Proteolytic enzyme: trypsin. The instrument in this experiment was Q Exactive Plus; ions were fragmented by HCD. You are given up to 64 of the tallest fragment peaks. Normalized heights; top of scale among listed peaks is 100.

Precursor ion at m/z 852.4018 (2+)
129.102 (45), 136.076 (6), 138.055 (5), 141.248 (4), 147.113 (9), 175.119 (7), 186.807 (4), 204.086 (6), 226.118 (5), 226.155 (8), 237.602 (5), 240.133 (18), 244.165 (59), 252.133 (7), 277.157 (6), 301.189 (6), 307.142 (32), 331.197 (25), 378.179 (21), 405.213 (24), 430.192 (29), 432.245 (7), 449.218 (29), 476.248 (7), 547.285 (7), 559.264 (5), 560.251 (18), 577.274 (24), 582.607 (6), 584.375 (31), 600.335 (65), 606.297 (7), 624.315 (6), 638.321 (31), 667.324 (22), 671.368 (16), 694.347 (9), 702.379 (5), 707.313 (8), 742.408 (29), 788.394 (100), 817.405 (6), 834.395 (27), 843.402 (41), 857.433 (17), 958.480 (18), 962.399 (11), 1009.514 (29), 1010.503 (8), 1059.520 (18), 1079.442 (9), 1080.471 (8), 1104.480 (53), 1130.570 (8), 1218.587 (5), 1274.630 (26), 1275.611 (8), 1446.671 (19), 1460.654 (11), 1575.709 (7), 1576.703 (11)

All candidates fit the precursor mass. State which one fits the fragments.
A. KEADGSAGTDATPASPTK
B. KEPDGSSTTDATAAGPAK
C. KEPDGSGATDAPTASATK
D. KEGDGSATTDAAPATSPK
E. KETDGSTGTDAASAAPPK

It is D, KEGDGSATTDAAPATSPK. Matched fragment ions of the b and y series: 6 for A, 3 for B, 3 for C, 18 for D and 5 for E.

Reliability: probable, 90%
Peak assignments:
147.113 y1
244.165 y2
331.197 y3
432.245 y4
600.335 y6
671.368 y7
742.408 y8
857.433 y9
958.480 y10
1059.520 y11
1130.570 y12
1274.630 y14
1446.671 y16
1575.709 y17
430.192 b4
962.399 b10
1104.480 b12
1460.654 b16
129.102 y1-H2O
226.155 y2-H2O
240.133 b2-H2O
843.402 prec-H2O^2+
1576.703 y17 M+1